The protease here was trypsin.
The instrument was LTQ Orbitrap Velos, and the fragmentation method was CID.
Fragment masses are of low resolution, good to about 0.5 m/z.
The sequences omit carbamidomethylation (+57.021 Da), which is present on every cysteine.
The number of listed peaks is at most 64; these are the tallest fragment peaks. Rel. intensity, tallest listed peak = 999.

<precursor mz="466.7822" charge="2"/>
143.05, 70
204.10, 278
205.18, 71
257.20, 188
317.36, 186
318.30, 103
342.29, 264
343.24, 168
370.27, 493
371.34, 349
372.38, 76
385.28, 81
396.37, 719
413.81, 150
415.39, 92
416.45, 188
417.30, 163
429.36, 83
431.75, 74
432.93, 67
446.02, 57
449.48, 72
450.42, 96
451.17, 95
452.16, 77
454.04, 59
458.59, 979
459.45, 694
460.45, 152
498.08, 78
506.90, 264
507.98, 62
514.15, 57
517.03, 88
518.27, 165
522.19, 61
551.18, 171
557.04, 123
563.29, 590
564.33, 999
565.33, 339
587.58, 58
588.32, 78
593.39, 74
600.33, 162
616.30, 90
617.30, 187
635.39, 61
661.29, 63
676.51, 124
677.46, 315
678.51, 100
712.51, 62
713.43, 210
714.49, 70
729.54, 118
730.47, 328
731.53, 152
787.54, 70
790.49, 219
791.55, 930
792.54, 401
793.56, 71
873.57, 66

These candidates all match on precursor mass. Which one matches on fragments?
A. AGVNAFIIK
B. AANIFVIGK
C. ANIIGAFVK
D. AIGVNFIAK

Result: B, AANIFVIGK. Matched b and y fragment ions: 2 for A, 13 for B, 2 for C and 1 for D.

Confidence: 99%
Annotated peaks: 204.10 -> y2, 317.36 -> y3, 416.45 -> y4, 563.29 -> y5, 676.51 -> y6, 790.49 -> y7, 143.05 -> b2, 257.20 -> b3, 370.27 -> b4, 616.30 -> b6, 729.54 -> b7, 712.51 -> b7-17, 588.32 -> a6